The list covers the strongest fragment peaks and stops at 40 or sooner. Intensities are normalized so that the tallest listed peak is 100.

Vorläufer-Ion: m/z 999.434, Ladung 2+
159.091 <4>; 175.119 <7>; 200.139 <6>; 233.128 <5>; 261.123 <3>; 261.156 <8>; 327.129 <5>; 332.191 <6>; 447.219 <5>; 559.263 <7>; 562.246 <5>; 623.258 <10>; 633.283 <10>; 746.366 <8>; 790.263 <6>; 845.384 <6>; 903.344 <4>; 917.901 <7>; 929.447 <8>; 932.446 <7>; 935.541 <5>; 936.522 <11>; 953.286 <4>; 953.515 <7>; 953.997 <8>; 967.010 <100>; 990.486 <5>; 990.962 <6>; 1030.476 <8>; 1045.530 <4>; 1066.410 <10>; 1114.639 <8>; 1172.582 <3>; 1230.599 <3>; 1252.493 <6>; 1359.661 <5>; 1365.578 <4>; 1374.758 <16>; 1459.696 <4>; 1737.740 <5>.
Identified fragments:
y2	261.156
y3	332.191
y4	447.219
y5	562.246
y6	633.283
y7	746.366
y8	932.446
y9	1045.530
y17^2+	917.901
b2	261.123
b10	1066.410
b11	1252.493
b12	1365.578
a2	233.128
int PGGD	327.129
imm(W)	159.091
Peptide call: YPGGDC[+57.0215]TSDIWLADDAKN
Conf.: high
Elemental formula: C85H124N22O32S
Theoretical neutral mass: 1996.8473 Da
Backbone bonds with an ion: 10 of 17
Measured neutral mass: 1996.853 Da
Order not fixed by the main ion series: G3-D9, K17-N18

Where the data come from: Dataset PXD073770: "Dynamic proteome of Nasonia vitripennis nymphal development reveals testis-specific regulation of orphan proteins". Sampled organism(s): Nasonia vitripennis. Protease for the digest: trypsin. Analysis was carried out on Q Exactive HF.